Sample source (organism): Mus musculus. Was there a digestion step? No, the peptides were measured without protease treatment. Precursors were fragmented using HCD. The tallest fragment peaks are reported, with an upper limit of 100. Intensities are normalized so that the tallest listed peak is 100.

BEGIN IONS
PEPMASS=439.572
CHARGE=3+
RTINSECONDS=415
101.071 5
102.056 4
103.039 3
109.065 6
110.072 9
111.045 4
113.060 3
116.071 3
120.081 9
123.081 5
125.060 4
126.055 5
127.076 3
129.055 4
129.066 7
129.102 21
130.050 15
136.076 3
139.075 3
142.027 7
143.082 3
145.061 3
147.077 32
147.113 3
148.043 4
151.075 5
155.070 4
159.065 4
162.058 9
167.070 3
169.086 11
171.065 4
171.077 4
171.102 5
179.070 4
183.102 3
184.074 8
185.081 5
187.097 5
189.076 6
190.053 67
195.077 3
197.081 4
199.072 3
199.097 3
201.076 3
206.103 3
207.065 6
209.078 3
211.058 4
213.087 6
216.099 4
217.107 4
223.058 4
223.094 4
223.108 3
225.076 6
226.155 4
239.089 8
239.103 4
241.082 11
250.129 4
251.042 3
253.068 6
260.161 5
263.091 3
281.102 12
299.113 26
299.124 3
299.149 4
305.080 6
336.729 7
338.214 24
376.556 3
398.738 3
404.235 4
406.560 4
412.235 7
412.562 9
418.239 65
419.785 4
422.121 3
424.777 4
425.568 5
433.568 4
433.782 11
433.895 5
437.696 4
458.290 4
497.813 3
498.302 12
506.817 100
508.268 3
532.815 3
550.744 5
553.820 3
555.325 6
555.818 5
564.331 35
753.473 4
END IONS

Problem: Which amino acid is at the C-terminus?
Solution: That is glutamine (Q).

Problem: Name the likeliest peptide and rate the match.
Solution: (ac)-M(ox)DPKDRKKIQ
Estimated confidence: high, 99%

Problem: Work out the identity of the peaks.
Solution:
m/z 101.071: immonium Q
m/z 129.066: y_1-18
m/z 130.050: y_1-17
m/z 147.077: y_1
m/z 162.058: a_1
m/z 190.053: b_1
m/z 241.082: b_2-64
m/z 260.161: y_2
m/z 305.080: b_2
m/z 336.729: y_5^2+
m/z 338.214: y_8^3+
m/z 376.556: y_9^3+
m/z 418.239: precursor-64^3+
m/z 433.568: precursor-18^3+
m/z 433.895: precursor-17^3+
m/z 458.290: y_7^2+
m/z 497.813: y_8-18^2+
m/z 498.302: y_8-17^2+
m/z 506.817: y_8^2+
m/z 555.325: y_9-18^2+
m/z 555.818: y_9-17^2+
m/z 564.331: y_9^2+
m/z 753.473: PKDRKK internal